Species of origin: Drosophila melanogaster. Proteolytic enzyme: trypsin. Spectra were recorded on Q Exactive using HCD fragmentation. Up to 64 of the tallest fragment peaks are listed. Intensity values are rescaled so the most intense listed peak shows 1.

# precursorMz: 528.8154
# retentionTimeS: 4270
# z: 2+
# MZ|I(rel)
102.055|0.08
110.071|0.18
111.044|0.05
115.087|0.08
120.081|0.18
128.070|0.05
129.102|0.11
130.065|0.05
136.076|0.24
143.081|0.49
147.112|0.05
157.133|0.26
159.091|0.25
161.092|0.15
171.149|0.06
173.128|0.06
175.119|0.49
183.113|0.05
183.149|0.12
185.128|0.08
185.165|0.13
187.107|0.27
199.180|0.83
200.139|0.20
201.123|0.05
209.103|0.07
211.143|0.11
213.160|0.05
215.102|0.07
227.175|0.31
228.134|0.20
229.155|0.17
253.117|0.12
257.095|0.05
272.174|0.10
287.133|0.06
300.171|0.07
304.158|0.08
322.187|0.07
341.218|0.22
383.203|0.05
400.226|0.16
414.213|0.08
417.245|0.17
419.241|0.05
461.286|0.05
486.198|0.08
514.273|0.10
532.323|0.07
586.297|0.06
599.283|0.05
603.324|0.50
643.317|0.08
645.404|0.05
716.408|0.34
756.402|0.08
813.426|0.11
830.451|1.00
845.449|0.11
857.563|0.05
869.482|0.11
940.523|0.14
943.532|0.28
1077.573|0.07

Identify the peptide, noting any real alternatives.
ILNIWLER
Confidence in the match: firm, 99%

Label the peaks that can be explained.
ion	m/z
y1	175.119
y2	304.158
y3	417.245
y4	603.324
y5	716.408
y6	830.451
y7	943.532
b2	227.175
b3	341.218
y2-NH3	287.133
y4-NH3	586.297
y6-NH3	813.426
a2	199.180
internal-LN-CO	200.139
internal-LN	228.134
internal-IW-CO	272.174
internal-IW	300.171
internal-NIW	414.213
imm E	102.055
imm W	159.091